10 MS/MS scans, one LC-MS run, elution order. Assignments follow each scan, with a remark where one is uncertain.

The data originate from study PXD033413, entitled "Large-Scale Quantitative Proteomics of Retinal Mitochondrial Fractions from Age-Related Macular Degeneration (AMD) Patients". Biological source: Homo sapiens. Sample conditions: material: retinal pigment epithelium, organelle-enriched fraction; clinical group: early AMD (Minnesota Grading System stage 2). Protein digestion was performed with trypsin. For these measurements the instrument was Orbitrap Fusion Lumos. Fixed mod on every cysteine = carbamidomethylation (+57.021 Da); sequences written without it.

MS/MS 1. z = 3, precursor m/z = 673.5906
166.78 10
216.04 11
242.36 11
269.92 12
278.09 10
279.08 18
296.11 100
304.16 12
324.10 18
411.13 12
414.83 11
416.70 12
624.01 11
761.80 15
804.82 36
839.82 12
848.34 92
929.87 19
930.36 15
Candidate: CYSSENEDSDQDREER
Estimated confidence: fairly confident
Theoretical neutral mass: 2017.7556 Da
Protein: Ragulator complex protein LAMTOR1 (LAMTOR1, Q6IAA8)
Peak labels:
y2	304.16
y6²⁺	416.70
y13²⁺	804.82
y14²⁺	848.34
y15²⁺	929.87
b2	324.10
b3	411.13
a2	296.11

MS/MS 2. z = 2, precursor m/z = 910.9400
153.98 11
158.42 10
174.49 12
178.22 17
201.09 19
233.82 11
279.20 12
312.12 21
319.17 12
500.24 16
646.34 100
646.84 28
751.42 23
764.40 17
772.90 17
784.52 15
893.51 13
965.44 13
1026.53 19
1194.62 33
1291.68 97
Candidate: EAEEAPPASSTPHVVGSR
Estimated confidence: fairly confident
Theoretical neutral mass: 1819.8701 Da
Protein: Mitochondrial potassium channel ATP-binding subunit (ABCB8, Q9NUT2)
Peak labels:
y3	319.17
y7	751.42
y10	1026.53
y12	1194.62
y13	1291.68
y13²⁺	646.34
b2	201.09
b3-H2O	312.12

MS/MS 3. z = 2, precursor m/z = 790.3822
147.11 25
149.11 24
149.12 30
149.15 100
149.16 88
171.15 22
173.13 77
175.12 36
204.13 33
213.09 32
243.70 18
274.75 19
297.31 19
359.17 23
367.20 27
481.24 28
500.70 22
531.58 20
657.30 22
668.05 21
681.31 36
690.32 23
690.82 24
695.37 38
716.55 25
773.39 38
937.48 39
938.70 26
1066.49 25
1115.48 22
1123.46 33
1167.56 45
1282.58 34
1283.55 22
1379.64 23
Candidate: SIPDTENQTLNYGK
Estimated confidence: confident
Theoretical neutral mass: 1578.7526 Da
Protein: Sickle tail protein homolog (KIAA1217, Q5T5P2)
Peak labels:
y1	147.11
y2	204.13
y3	367.20
y4	481.24
y6	695.37
y8	937.48
y10	1167.56
y11	1282.58
y12	1379.64
y12²⁺	690.32
y12-H2O²⁺	681.31
a2	173.13
y12²⁺+i	690.82

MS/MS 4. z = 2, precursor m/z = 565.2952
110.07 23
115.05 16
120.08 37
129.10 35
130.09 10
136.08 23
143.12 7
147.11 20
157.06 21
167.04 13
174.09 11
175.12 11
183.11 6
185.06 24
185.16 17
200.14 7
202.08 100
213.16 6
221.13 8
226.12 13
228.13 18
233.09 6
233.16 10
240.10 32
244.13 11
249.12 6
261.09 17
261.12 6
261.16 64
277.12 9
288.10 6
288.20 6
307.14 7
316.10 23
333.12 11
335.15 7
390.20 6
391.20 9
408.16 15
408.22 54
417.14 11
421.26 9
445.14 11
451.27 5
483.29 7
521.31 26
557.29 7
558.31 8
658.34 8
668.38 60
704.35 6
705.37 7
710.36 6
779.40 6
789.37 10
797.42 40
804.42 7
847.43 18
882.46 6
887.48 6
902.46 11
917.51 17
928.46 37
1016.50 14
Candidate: INLMTHICK
Estimated confidence: fairly confident
Theoretical neutral mass: 1128.5784 Da
Protein: V-type proton ATPase subunit H (ATP6V1H, Q9UI12)
Peak labels:
y1	147.11
y2	307.14
y4	557.29
y5	658.34
y6	789.37
y7	902.46
y8	1016.50
b2	228.13
b6	710.36
y1-H2O	129.10
y1-NH3	130.09
a2	200.14
imm H	110.07

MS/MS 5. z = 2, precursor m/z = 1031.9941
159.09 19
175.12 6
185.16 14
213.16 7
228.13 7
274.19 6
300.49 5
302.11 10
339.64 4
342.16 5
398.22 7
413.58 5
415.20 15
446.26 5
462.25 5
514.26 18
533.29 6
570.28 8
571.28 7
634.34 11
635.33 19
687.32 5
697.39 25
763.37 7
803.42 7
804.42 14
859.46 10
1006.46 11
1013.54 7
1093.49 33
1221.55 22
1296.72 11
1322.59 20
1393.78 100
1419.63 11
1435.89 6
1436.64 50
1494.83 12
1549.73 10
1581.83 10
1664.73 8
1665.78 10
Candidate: VLWDINTQSNEETAGMVR
Estimated confidence: confident
Theoretical neutral mass: 2061.9790 Da
Protein: Retinol dehydrogenase 10 (RDH10, Q8IZV5)
Peak labels:
y1	175.12
y2	274.19
y4	462.25
y5	533.29
y6	634.34
y7	763.37
y9	1006.46
y10	1093.49
y11	1221.55
y12	1322.59
y13	1436.64
y14	1549.73
y15	1664.73
b2	213.16
b4	514.26
y13-NH3	1419.63
a2	185.16
int. IN	228.13
int. WD	302.11
int. LWD	415.20
imm W	159.09

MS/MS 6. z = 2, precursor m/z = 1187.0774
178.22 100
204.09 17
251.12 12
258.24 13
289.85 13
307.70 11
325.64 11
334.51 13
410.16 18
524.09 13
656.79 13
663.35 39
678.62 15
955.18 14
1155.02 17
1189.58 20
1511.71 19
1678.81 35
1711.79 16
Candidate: FMMIATPAPHSPWTAAPQYQK
Estimated confidence: tentative
Peak labels:
y5	663.35
y10	1189.58
y15	1678.81
b3	410.16
a2	251.12

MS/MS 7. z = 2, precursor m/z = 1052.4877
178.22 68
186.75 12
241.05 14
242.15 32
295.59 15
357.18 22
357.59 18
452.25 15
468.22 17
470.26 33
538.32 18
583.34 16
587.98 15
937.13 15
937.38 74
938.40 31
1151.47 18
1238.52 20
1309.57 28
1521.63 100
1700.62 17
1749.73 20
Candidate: AGLLDLPDASVN(+0.98)GWSSDEEK
Estimated confidence: fairly confident
Theoretical neutral mass: 2102.9644 Da
Protein: V-type proton ATPase 116 kDa subunit a 3 (TCIRG1, Q13488)
Peak labels:
y8	937.38
y10	1151.47
y11	1238.52
y12	1309.57
y14	1521.63
y16	1749.73
b3	242.15
b5	470.26
b6	583.34
b5-H2O	452.25

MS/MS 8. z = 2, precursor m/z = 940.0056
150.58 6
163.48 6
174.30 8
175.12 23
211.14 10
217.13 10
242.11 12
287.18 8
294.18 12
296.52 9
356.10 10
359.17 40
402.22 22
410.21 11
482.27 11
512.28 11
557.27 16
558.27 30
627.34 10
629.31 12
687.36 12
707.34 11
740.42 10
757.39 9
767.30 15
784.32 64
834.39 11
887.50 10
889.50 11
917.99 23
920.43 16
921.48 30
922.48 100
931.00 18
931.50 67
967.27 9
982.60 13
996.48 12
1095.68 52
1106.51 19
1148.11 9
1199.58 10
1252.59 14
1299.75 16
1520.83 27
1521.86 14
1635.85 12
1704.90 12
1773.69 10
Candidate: RSDFYDIVLVATPLNR
Estimated confidence: fairly confident
Theoretical neutral mass: 1877.9999 Da
Protein: Prenylcysteine oxidase 1 (PCYOX1, Q9UHG3)
Peak labels:
y1	175.12
y9	982.60
y10	1095.68
y13	1520.83
y14	1635.85
b3	359.17
b6	784.32
b8	996.48
b15	1704.90
y4-NH3	482.27
b6-NH3	767.30
precursor-H2O²⁺	931.00
precursor-NH3²⁺	931.50
int. PL	211.14

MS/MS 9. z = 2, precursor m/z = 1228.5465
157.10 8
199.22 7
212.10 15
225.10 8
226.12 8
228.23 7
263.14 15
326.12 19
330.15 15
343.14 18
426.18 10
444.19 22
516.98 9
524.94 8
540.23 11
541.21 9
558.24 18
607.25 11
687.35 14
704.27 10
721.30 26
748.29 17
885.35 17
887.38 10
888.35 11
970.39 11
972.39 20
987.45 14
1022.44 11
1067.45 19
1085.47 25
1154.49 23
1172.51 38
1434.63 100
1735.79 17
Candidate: NPMTNYTTVPQEFMDHSISPF
Estimated confidence: fairly confident
Theoretical neutral mass: 2455.0824 Da
Protein: Sulfotransferase 1A1 (SULT1A1, P50225)
Peak labels:
y2	263.14
y6	687.35
y12	1434.63
y15	1735.79
b2	212.10
b3	343.14
b4	444.19
b5	558.24
b6	721.30
b3-NH3	326.12
b4-H2O	426.18
b5-H2O	540.23
b5-NH3	541.21
b6-NH3	704.27
int. HS	225.10
int. PQ	226.12
int. PMT	330.15
int. PMTNY	607.25

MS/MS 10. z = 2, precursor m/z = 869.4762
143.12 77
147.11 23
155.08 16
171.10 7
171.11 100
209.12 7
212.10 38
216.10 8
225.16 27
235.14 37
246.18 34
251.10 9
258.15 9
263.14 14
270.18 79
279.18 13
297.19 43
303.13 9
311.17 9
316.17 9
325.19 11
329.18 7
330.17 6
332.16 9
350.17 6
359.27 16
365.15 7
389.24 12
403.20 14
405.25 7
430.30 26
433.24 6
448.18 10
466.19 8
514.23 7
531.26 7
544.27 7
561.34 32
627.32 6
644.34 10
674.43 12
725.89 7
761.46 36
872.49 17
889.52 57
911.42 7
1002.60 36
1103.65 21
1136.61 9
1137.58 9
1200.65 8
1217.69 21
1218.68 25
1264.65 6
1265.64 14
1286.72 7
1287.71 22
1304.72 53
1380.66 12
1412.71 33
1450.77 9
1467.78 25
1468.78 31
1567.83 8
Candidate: AVVYSNTIQSIMAIVK selected as M+1
Estimated confidence: tentative
Other contenders: AVVYSN(+0.98)TIQSIMAIVK (doubtful)
The 1 Da shift has two readings: isotope or deamidation.
Peak labels, taking the likeliest candidate:
y1	147.11
y2	246.18
y3	359.27
y4	430.30
y5	561.34
y6	674.43
y7	761.46
y8	889.52
y9	1002.60
y10	1103.65
y11	1217.69
y12	1304.72
y13	1467.78
b2	171.11
b3	270.18
b4	433.24
y8-NH3	872.49
y12-H2O	1286.72
y12-NH3	1287.71
y13-NH3	1450.77
y13-NH3²⁺	725.89
a2	143.12
a4	405.25
int. NT	216.10
int. VY-CO	235.14
int. YS	251.10
int. VY	263.14
int. SNT	303.13
int. NTI-H2O	311.17
int. IMA	316.17
int. NTI	329.18
int. SIM	332.16
int. VYS	350.17
int. YSN	365.15
int. SIMA	403.20
int. YSNT	466.19
y13+i	1468.78